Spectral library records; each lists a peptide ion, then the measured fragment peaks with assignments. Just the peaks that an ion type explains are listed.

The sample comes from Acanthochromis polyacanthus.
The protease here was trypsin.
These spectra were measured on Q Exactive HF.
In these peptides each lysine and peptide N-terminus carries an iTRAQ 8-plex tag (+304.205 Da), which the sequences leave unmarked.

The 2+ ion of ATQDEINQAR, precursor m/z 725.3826
BEGIN PEAKS
#1 175.1185,1000 y1
#2 376.2465,864 b1
#3 730.3815,509 y6
#4 1074.5155,507 y9
#5 305.2099,257 tag ion
#6 849.4247,205 b5
#7 720.3777,193 b4
#8 601.3403,179 y5
#9 246.1554,146 y2
#10 973.4623,142 y8
#11 845.4030,126 y7
#12 112.0868,112 R-NH3 immonium
#13 477.2935,106 b2
#14 158.0923,104 y1-NH3
#15 488.2572,99 y4
#16 962.5037,97 b6
#17 605.3522,53 b3
#18 348.2516,53 a1
#19 229.1287,48 y2-NH3
#20 712.3723,44 y6-H2O
#21 459.2850,43 b2-H2O
#22 101.0710,41 Q immonium
#23 471.2297,39 y4-NH3
#24 374.2100,38 y3
#25 956.4427,32 y8-NH3
END PEAKS
ID confidence: very strong

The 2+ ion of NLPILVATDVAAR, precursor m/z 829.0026
BEGIN PEAKS
#1 419.2529,1000 b1
#2 1125.6643,745 y11
#3 532.3381,478 b2
#4 416.2621,424 y4
#5 175.1192,407 y1
#6 504.3441,337 a2
#7 305.2109,162 tag ion
#8 1238.7439,136 y12
#9 802.4442,100 y8
#10 915.5345,84 y9
#11 855.5715,73 b5
#12 703.3736,64 y7
#13 112.0874,63 R-NH3 immonium
#14 183.1495,62 int. LP-CO
#15 211.1440,57 int. LP
#16 1241.7194,51 b9
#17 391.2576,50 a1
#18 742.4733,50 b4
#19 629.3882,48 b3
#20 246.1523,47 y2
#21 1028.6090,40 y10
#22 632.3331,39 y6
#23 820.4791,39 prec-NH3^2
#24 324.2280,36 int. LPI
#25 158.0931,36 y1-NH3
#26 1108.6500,36 y11-NH3
#27 317.1945,19 y3
#28 229.1288,17 y2-NH3
END PEAKS
ID confidence: very strong

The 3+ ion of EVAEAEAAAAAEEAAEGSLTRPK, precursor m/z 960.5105
BEGIN PEAKS
#1 434.2530,1000 b1
#2 533.3210,459 b2
#3 1062.6562,456 y7
#4 201.0871,439 int. AE
#5 733.4036,437 b4
#6 548.3693,400 y2
#7 933.4809,360 b6
#8 1075.5583,355 b8
#9 1004.5192,354 b7
#10 1262.7432,348 y9
#11 1191.7002,314 y8
#12 604.3566,297 b3
#13 272.1244,269 int. AEA
#14 804.4331,254 b5
#15 1146.6005,248 b9
#16 1333.7773,230 y10
#17 1462.8192,222 y11
#18 1217.6259,217 b10
#19 143.0820,192 int. AA
#20 330.1312,192 int. EAE
#21 1591.8528,170 y12
#22 214.1185,163 int. AAA
#23 102.0553,153 E immonium
#24 401.1669,143 int. AEAE
#25 1663.8953,141 y13 M+1
#26 305.2101,137 tag ion
#27 1662.8859,127 y13
#28 805.5066,118 y4
#29 505.3266,103 a2
#30 343.1611,102 int. AEAA
#31 1288.6560,98 b11
#32 1733.9288,96 y14
#33 312.1198,95 int. EAE-H2O
#34 259.0933,94 int. EE
#35 406.2590,88 a1
#36 1005.6440,84 y6
#37 918.5958,80 y5
#38 173.0922,41 int. AE-CO
#39 1417.7094,40 b12
#40 285.1555,40 int. AAAA
#41 451.3158,37 y1
#42 704.4652,35 y3
#43 254.1139,34 int. AEA-H2O
#44 1804.9442,33 y15
#45 531.8290,27 y7^2
#46 631.8760,24 y9^2
#47 201.1225,23 int. SL
END PEAKS
ID confidence: very strong

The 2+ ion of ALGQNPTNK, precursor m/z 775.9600
BEGIN PEAKS
#1 376.2482,1000 b1
#2 788.4547,478 b5
#3 763.4610,409 y4
#4 451.3172,380 y1
#5 489.3330,376 b2
#6 305.2112,361 tag ion
#7 674.4117,202 b4
#8 546.3539,171 b3
#9 1062.5809,164 y7
#10 1175.6764,125 y8
#11 565.3638,116 y2
#12 348.2547,112 a1
#13 461.3378,107 a2
#14 877.5059,105 y5
#15 646.4219,45 a4
END PEAKS
ID confidence: very strong

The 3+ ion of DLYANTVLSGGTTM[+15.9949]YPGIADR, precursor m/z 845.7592
BEGIN PEAKS
#1 628.3423,1000 y6
#2 175.1190,880 y1
#3 696.3842,683 b3
#4 767.4207,575 b4
#5 420.2374,525 b1
#6 533.3209,493 b2
#7 791.4036,338 y7
#8 881.4672,333 b5
#9 136.0757,309 Y immonium
#10 1277.6122,273 y13-CH4SO
#11 305.2095,263 tag ion
#12 361.1830,238 y3
#13 938.4447,158 y8
#14 1063.5764,157 b7-H2O
#15 1341.6079,151 y13
#16 531.2859,132 y5
#17 668.3860,127 a3
#18 975.4830,123 y9-CH4SO
#19 611.3137,107 y6-NH3
#20 1254.5612,107 y12
#21 1176.6516,101 b8-H2O
#22 1197.5601,100 y11
#23 874.4452,98 y8-CH4SO
#24 198.0872,81 int. GGT-H2O
#25 1039.4808,54 y9
#26 1454.6997,54 y14
#27 964.5042,51 b6-H2O
#28 216.0980,49 int. GGT
#29 1133.5547,46 y11-CH4SO
#30 112.0871,44 R-NH3 immonium
END PEAKS
ID confidence: very strong